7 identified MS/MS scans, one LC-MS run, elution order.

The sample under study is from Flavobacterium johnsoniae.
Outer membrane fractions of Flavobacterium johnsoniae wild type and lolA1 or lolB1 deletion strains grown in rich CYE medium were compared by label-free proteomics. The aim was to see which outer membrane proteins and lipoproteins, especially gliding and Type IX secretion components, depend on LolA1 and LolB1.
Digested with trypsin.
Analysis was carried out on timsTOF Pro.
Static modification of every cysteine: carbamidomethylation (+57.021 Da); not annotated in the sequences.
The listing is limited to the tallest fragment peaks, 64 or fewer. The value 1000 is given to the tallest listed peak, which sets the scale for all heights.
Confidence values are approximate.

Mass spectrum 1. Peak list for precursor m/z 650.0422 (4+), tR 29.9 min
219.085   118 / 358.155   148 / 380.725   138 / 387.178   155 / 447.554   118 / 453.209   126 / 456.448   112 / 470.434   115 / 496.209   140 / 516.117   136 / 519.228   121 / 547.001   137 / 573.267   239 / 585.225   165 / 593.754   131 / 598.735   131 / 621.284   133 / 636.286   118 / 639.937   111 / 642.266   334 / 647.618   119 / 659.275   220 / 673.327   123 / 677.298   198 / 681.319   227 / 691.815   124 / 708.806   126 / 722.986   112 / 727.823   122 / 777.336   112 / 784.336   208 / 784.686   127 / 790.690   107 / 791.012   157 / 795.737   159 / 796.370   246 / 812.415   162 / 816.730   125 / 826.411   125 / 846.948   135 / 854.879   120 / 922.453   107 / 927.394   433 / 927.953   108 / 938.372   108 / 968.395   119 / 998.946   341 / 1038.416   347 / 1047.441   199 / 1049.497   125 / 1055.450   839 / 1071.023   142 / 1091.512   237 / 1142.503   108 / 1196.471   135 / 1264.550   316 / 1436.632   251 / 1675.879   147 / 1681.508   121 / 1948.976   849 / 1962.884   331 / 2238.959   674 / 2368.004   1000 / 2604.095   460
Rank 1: DIEGWGMTHDDKYIYHSDGTEK, probability 0.90
Precursor neutral mass: 2596.140 Da
Identified fragments: y7^2+ (387.178), y11^3+ (447.554), y21^4+ (621.284), y6 (636.286), y13-NH3^2+ (777.336), y17^2+ (998.946), y9 (1049.497)
Probably mixed in: NMQDMVEDYR/2 at m/z 650.77, with y3 (453.209), y5 (681.319), y7 (927.394), y8 (1055.450)

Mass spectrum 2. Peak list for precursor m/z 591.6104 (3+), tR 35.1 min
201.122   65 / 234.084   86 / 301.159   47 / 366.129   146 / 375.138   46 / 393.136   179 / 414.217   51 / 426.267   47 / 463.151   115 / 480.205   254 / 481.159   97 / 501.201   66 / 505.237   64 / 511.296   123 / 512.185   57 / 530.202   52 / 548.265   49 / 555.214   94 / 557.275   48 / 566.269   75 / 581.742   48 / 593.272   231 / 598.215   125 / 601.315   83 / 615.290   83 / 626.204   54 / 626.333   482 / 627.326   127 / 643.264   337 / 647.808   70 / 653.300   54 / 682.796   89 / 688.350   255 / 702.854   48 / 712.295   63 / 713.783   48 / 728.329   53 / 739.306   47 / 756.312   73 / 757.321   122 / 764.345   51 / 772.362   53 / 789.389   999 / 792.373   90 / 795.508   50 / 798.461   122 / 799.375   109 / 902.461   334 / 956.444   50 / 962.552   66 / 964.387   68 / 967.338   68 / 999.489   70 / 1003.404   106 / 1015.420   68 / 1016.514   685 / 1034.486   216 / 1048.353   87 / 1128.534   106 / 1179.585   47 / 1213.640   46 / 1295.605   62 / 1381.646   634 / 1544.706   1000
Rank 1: DLYSDYNIYDNHLK, probability 0.99
Precursor neutral mass: 1771.809 Da
Identified fragments: a2 (201.122), int YSD (366.129), y4 (511.296), int YDNH (530.202), y5 (626.333), y10^2+ (647.808), y11-NH3^2+ (682.796), b6-H2O (739.306), b12^2+ (757.321), y12-NH3^2+ (764.345), y6-NH3 (772.362), y6 (789.389), y7 (902.461), y8-NH3 (999.489), y8 (1016.514), y9 (1179.585), y11 (1381.646), y12 (1544.706)

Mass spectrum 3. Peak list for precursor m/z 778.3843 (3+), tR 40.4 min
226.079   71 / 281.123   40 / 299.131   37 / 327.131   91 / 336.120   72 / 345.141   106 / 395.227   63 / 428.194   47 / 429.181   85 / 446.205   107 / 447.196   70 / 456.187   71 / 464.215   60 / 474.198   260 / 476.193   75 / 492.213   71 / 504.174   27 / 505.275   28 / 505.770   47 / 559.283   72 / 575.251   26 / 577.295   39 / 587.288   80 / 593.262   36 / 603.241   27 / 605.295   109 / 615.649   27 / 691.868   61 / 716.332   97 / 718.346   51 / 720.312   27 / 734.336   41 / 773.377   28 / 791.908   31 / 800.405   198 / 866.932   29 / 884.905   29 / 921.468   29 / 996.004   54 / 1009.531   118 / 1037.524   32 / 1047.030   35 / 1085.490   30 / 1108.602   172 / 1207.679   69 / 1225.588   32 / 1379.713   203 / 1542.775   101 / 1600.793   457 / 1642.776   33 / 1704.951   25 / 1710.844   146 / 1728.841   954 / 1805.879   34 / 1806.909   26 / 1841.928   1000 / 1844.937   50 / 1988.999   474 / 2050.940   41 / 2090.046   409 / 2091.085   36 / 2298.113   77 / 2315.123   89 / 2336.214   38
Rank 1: ENTFIEGYGDVVSANDKVTFK, probability 0.99
Precursor neutral mass: 2332.131 Da
Identified fragments: b3-H2O (327.131), int YGD (336.120), b3 (345.141), y3 (395.227), a4 (464.215), b4-H2O (474.198), b4 (492.213), y9^2+ (505.275), a5 (577.295), b5-H2O (587.288), b5 (605.295), b6-H2O (716.332), b6 (734.336), y15^2+ (800.405), y17^2+ (921.468), y9 (1009.531), y10 (1108.602), y11 (1207.679), y13 (1379.713), y14 (1542.775), y16-H2O (1710.844), y16 (1728.841), y17 (1841.928), y18 (1988.999), y19 (2090.046)

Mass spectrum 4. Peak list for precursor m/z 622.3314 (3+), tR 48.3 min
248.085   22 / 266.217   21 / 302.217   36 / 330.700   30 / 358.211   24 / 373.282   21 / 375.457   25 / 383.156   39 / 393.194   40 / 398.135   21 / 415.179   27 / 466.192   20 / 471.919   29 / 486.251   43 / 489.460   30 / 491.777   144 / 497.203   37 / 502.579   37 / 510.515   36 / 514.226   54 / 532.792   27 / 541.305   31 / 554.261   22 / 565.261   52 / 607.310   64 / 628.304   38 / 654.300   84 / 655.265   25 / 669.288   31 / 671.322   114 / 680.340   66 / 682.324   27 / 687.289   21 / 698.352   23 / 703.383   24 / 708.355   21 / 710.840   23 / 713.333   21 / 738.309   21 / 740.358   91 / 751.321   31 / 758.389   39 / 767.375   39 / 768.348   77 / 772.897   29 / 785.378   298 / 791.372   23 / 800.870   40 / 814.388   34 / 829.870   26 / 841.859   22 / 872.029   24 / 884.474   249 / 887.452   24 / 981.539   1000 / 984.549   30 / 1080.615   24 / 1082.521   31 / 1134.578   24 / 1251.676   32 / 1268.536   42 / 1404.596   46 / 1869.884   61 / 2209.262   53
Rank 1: VSAIDNANVPFINSLYK, probability 0.90
Precursor neutral mass: 1863.972 Da
Identified fragments: int PFI (358.211), b5 (486.251), y5-NH3 (607.310), b7-NH3 (654.300), b8-H2O (767.375), b8-NH3 (768.348), b8 (785.378), y7 (884.474), y8 (981.539), y9 (1080.615)

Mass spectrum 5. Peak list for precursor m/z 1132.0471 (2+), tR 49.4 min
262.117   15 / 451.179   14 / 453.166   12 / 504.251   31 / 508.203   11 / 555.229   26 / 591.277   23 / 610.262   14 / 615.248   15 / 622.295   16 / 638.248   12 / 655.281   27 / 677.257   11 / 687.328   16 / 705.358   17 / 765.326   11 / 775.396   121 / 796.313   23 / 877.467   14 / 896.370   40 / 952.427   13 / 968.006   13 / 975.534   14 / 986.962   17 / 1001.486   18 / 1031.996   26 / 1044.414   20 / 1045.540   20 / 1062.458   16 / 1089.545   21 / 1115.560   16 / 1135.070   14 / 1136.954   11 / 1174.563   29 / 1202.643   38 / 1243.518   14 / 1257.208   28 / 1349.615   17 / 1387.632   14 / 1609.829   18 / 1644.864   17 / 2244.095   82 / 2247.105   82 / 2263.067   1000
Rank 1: NFYETGTTFINSIALSGGNEK, probability 0.90
Precursor neutral mass: 2262.080 Da
Identified fragments: b2 (262.117), y5 (504.251), y6 (591.277), b5-NH3 (638.248), b5 (655.281), y7-NH3 (687.328), y8 (775.396), b7-NH3 (796.313), b8-H2O (896.370), y19^2+ (1001.486), b9-NH3 (1044.414), y11 (1089.545), b10 (1174.563), y12 (1202.643)

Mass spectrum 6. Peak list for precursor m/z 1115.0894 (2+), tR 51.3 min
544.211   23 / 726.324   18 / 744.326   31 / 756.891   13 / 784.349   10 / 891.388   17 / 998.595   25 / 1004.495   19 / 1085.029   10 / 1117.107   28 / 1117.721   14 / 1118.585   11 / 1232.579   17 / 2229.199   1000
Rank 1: NHYETVFILNPVLSEVQVK, probability 0.90
Precursor neutral mass: 2228.164 Da
Identified fragments: b4 (544.211), b6-H2O (726.324), b6 (744.326), b7 (891.388), y9 (998.595), b8 (1004.495)

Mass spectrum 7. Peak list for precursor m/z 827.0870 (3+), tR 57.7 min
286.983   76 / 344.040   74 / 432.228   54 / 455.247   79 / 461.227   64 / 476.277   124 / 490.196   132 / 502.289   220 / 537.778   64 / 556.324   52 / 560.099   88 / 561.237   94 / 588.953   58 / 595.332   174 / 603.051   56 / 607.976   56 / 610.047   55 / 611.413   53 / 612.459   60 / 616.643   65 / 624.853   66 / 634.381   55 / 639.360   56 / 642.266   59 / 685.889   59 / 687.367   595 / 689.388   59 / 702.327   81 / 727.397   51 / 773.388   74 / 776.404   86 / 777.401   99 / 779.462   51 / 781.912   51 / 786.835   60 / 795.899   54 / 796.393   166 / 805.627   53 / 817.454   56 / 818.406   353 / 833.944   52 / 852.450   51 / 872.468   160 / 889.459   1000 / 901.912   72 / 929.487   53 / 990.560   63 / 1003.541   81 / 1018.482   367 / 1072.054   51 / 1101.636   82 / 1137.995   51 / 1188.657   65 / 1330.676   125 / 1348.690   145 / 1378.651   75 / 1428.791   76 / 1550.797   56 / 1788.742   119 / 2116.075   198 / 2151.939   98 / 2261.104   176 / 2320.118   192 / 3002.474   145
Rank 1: YLISANNILVSCLEAMPNLDTK, probability 0.90
Precursor neutral mass: 2478.239 Da
Identified fragments: y4 (476.277), int SCLE (490.196), y6 (687.367), b7 (776.404), y14^2+ (795.899), y7 (818.406), y15^2+ (852.450), b8-NH3 (872.468), y8 (889.459), y9 (1018.482), b10 (1101.636), b11 (1188.657), b12-H2O (1330.676), b12 (1348.690), y12 (1378.651)